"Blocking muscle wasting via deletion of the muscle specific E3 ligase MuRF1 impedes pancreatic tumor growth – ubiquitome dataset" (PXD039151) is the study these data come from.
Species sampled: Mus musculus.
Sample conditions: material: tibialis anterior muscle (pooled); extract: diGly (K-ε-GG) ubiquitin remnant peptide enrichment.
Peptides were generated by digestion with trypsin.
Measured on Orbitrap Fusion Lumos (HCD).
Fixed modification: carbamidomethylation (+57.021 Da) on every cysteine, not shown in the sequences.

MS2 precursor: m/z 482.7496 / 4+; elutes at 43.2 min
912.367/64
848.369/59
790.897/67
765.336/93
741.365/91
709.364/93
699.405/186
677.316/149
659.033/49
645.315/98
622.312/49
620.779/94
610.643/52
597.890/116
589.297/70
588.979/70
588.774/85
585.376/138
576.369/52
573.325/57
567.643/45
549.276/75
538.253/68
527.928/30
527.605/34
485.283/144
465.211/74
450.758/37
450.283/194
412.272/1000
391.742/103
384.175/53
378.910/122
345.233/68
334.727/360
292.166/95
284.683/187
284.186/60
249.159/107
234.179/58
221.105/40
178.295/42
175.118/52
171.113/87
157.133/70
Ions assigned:
b2	171.113
b9-NH3++	450.758
y4	465.211
b11-H2O++	573.325
y11-CH4SO++	588.774
y11++	620.779
y12-CH4SO++	645.315
y12++	677.316
y13-CH4SO++	709.364
y13++	741.365
y6	765.336
y7-CH4SO	848.369
y7	912.367
Proposed sequence: VAIYKLTGAVM[Oxidation]HYGNM[Oxidation]K
Certainty: 90%
Other contenders: none
Modifications: oxidation on M11 and oxidation on M16; Theoretical neutral mass: 1926.9696 Da; Share of listed intensity explained: 22%; Bonds covered: 7 of 16; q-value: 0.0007; Protein match: Myosin-4 (Myh4, Q5SX39); Position in protein: 350-366; Species: Mus musculus; Measured neutral mass: 1926.969 Da; Residues the ladder does not order: V1-A2, I3-Y4, T7-V10, H12-Y13, G14-K17